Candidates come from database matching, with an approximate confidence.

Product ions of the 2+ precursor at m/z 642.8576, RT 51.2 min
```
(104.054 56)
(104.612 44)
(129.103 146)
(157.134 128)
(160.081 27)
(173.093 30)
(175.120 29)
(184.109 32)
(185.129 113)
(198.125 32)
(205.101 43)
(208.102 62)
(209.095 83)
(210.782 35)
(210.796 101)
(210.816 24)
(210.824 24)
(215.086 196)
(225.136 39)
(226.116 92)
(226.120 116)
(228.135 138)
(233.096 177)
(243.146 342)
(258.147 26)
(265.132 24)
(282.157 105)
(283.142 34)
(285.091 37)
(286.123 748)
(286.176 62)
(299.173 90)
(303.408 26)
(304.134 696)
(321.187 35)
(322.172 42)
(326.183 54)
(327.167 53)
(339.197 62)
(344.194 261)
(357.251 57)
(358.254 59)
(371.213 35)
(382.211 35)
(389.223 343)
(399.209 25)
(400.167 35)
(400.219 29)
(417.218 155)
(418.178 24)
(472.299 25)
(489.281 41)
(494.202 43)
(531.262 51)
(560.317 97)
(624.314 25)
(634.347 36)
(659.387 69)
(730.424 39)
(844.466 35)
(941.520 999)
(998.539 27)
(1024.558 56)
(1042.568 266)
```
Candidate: NKTPNAVAGAVSR
Confidence: firm, 99%
Modified residues: none
Molecular formula: C53H93N19O18
Monoisotopic mass: 1283.6946 Da
Precursor mass error: +4.7 ppm
Bond coverage: 8 of 12
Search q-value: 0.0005
Peak assignments: 175.120 is y1, 225.136 is b2-H2O, 226.120 is b2-NH3, 228.135 is VAG internal, 243.146 is b2, 258.147 is AVS internal, 283.142 is PNA internal, 299.173 is AVAG internal, 321.187 is y7-H2O^2+, 326.183 is b3-H2O, 327.167 is b3-NH3, 344.194 is b3, 382.211 is PNAV internal, 489.281 is y5, 560.317 is y6, 634.347 is precursor-NH3^2+, 659.387 is y7, 730.424 is y8, 844.466 is y9, 941.520 is y10, 1024.558 is y11-H2O, 1042.568 is y11

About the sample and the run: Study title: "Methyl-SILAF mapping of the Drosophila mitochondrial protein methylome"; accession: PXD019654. The sample was obtained from Drosophila melanogaster. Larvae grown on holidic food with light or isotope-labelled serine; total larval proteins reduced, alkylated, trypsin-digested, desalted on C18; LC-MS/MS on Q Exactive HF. The peptides come from proteins digested with trypsin. Fragment ions were generated by HCD.